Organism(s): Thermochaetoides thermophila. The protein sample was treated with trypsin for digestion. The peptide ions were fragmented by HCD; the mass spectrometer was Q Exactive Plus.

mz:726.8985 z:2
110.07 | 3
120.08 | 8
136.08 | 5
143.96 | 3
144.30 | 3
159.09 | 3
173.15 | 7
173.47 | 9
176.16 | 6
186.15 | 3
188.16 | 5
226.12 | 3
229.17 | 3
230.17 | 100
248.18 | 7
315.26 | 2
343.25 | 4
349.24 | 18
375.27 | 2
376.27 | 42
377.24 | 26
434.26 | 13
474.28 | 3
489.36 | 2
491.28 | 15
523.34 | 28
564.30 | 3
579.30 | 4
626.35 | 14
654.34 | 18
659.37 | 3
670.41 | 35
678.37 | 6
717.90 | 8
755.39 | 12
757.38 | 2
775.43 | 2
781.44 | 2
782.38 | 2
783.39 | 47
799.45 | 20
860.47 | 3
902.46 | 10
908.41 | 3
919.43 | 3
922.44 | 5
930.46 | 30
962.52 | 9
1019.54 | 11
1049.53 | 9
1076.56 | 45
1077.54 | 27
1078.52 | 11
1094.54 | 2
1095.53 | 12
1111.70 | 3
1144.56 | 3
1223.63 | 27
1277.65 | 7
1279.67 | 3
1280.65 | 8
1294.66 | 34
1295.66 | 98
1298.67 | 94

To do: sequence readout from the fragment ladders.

The precursor ion (m/z 726.8985, charge 2+) has a neutral mass of 1451.782 Da.

Stepping through the y ions from the C-terminus, beginning from water plus a proton (19.018):
y1 376.27: +357.25 = K(+229.16)
y2 523.34: +147.07 = F
y3 670.41: +147.07 = F
y4 799.45: +129.04 = E
y5 962.52: +163.07 = Y
y6 1019.54: +57.02 = G
y7 1076.56: +57.02 = G
From the last y ion to the intact peptide (MH+): 376.23 = F with the terminal +229.16

b ladder as read from the N-terminus, with a proton (1.007) as the base:
b1 377.24: +376.23 = F with the terminal +229.16
b2 434.26: +57.02 = G
b3 491.28: +57.02 = G
b4 654.34: +163.06 = Y
b5 783.39: +129.05 = E
b6 930.46: +147.07 = F
Spacing between the final b ion and MH+ minus water: 504.32 = a gap consistent with F + K(+229.16)

The peptide in the match is [+229.1629]-FGGYEFFK[+229.1629], at 1451.785 Da by calculation.

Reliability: almost certain, 99%
Identified fragments: 120.08: imm(F), 136.08: imm(Y), 230.17: whole tag, 349.24: a_1, 376.27: y_1, 377.24: b_1, 434.26: b_2, 491.28: b_3, 523.34: y_2, 626.35: a_4, 654.34: b_4, 670.41: y_3, 717.90: prec-H2O²⁺, 755.39: a_5, 781.44: y_4-H2O, 783.39: b_5, 799.45: y_4, 902.46: a_6, 930.46: b_6, 962.52: y_5, 1019.54: y_6, 1076.56: y_7